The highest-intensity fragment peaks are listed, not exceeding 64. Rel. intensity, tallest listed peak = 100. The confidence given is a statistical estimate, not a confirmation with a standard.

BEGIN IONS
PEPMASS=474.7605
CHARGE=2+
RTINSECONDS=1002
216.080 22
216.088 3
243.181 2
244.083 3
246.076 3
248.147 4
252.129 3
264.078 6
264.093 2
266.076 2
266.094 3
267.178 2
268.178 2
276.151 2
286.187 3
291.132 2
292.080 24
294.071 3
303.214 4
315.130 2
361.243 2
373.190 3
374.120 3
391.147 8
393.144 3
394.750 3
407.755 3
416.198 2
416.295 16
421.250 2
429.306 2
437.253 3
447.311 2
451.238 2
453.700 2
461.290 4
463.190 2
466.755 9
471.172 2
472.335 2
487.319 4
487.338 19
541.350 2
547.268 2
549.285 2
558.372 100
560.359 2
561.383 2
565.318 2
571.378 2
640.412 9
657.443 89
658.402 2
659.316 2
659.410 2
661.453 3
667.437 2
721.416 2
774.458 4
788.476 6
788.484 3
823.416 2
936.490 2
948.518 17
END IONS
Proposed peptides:
#1 C[+57.0215]MVAALKR (firm, 99%)
Modified residues: carbamidomethylation on C1
Molecular formula: C39H73N13O10S2
Precursor mass error: +2.1 ppm
Bond coverage: 6 of 7
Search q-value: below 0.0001
Species: Brucella abortus
Neutral mass: 947.506 Da
Fragment annotation:
| m/z | ion |
|---|---|
| 286.187 | y2-NH3 |
| 292.080 | b2 |
| 303.214 | y2 |
| 373.190 | int. MVAA |
| 391.147 | b3 |
| 394.750 | y7(2+) |
| 416.295 | y3 |
| 487.338 | y4 |
| 541.350 | y5-NH3 |
| 558.372 | y5 |
| 640.412 | y6-NH3 |
| 657.443 | y6 |
| 788.484 | y7 |
| 948.518 | parent |

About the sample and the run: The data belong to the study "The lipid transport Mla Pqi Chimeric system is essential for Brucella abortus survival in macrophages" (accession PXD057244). Organism(s): Brucella abortus. Recorded for this sample: material: cell lysate; extract: Strep-tag affinity pull-down of MpcA (MagStrep XT beads). The proteins were cleaved with trypsin. Mass spectrometer used: timsTOF Pro.